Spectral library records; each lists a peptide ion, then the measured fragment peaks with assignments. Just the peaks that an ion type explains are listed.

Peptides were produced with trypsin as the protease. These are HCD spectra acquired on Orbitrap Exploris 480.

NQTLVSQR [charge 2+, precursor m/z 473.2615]
101.072	96	immonium Q
175.119	264	y(1)
215.141	64	int. TL
226.083	240	b(2)-NH3
243.109	239	b(2)
326.148	78	b(3)-H2O
344.158	61	b(3)
390.212	333	y(3)
407.240	105	y(7)-H2O++
439.234	92	b(4)-H2O
464.260	74	p-H2O++
464.753	96	p-NH3++
489.282	629	y(4)
602.366	551	y(5)
703.414	999	y(6)
814.441	65	y(7)-NH3
Confidence in the match: 99%

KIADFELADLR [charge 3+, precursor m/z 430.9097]
101.108	20	a(1)
102.056	396	immonium E
120.082	296	immonium F
157.135	36	int. IA-CO
158.093	32	y(1)-NH3
175.120	122	y(1)
185.130	56	int. IA
187.073	38	int. AD
214.193	36	a(2)
237.639	34	y(4)++
242.188	33	b(2)
271.179	40	y(2)-NH3
277.120	32	int. FE
288.164	42	b(5)++
288.205	999	y(2)
294.180	29	y(5)++
300.160	61	int. IAD
313.228	24	b(3)
334.140	26	int. ADF
392.149	25	int. DFE
403.232	346	y(3)
410.244	47	b(4)-H2O
428.253	230	b(4)
463.184	73	int. ADFE
474.270	667	y(4)
547.324	107	a(5)
557.306	34	b(5)-H2O
575.323	283	b(5)
587.355	475	y(5)
676.375	149	a(6)
686.350	56	b(6)-H2O
698.389	83	y(6)-H2O
704.366	371	b(6)
716.395	43	y(6)
817.449	36	b(7)
Confidence in the match: 99%

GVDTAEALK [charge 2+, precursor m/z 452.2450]
129.103	999	a(2)
130.087	30	y(1)-NH3
147.114	84	y(1)
157.098	203	b(2)
173.094	23	int. TA
260.199	50	y(2)
272.127	72	b(3)
331.237	76	y(3)
373.176	29	b(4)
417.163	71	int. DTAE
460.277	29	y(4)
531.315	79	y(5)
632.364	110	y(6)
729.380	105	y(7)-H2O
747.391	555	y(7)
Confidence in the match: 99%

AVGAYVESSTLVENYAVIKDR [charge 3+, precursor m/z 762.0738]
136.076	596	immonium Y
143.119	999	a(2)
171.114	456	b(2)
175.120	196	y(1)
228.135	596	b(3)
271.179	147	a(4)
292.131	351	int. GAY
299.172	235	b(4)
304.117	123	int. ESS
391.202	89	int. VGAY
418.244	177	y(3)
462.237	152	b(5)
531.327	167	y(4)
630.397	158	y(5)
651.375	93	y(11)-H2O++
701.439	224	y(6)
754.413	132	y(13)++
756.398	94	p-NH3+++
797.930	351	y(14)++
853.945	89	y(15)-NH3++
862.451	459	y(15)++
862.953	539	y(15)++ M+1
911.983	380	y(16)++
961.523	82	y(8)-NH3
978.545	225	y(8)
993.523	320	y(17)++
994.016	438	y(17)++ M+1
1057.561	293	y(19)++
1107.589	591	y(9)
1206.658	502	y(10)
1319.735	171	y(11)
1420.809	142	y(12)
1507.814	78	y(13)
1594.860	101	y(14)
1723.896	76	y(15)
1724.901	92	y(15) M+1
Confidence in the match: 99%